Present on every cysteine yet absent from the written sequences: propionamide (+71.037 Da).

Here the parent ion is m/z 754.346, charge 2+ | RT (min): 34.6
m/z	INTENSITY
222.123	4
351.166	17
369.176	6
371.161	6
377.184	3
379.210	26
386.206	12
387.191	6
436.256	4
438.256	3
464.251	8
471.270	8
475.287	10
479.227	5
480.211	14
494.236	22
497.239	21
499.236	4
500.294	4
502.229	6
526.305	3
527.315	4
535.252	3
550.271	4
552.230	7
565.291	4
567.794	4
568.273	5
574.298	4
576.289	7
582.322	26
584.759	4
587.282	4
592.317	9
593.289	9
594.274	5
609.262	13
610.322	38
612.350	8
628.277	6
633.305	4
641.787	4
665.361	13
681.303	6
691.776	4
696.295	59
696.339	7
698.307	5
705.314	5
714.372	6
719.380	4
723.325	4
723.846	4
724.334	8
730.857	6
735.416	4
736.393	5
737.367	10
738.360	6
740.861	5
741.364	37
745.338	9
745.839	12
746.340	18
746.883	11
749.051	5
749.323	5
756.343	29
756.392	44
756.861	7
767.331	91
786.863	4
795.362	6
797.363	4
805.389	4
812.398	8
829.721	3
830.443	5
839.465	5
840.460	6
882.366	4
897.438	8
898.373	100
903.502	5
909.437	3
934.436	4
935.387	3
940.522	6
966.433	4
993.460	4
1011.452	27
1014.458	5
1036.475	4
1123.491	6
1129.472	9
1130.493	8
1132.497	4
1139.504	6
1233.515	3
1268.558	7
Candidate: (pyro)-EKEQLMASDDFGR (prob. 0.70)
Precursor neutral mass: 1506.677 Da
Fragment annotation: 379.21 [y3 +FGR] | 494.24 [y4 +D] | 609.26 [y5 +D] | 696.30 [y6 +S] | 767.33 [y7 +A] | 898.37 [y8 +M] | 1011.45 [y9 +L] | 1268.56 [y11 +EQ] | 369.18 [b3 +(pyro)-EKE] | 497.24 [b4 +Q] | 610.32 [b5 +L] | 741.36 [b6 +M] | 812.40 [b7 +A] | 1014.46 [b9 +SD] | 1129.47 [b10 +D] | 749.32 [y7-H2O] | 222.12 [b2-H2O] | 351.17 [b3-H2O] | 479.23 [b4-H2O] | 480.21 [b4-NH3] | 593.29 [b5-NH3] | 724.33 [b6-NH3] | 582.32 [a5] | 745.34 [precursor-H2O^2] | 745.84 [precursor-NH3^2] | 386.21 [int. KEQ] | 746.34 [precursor-NH3^2 13C]

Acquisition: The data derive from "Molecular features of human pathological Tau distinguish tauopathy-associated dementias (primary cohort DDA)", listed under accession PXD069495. The analysed material came from Homo sapiens. Conditions of this sample: material: cerebral cortex; clinical group: chronic traumatic encephalopathy; extract: sarkosyl-insoluble fraction. Digestion: trypsin. Data were collected on timsTOF Pro.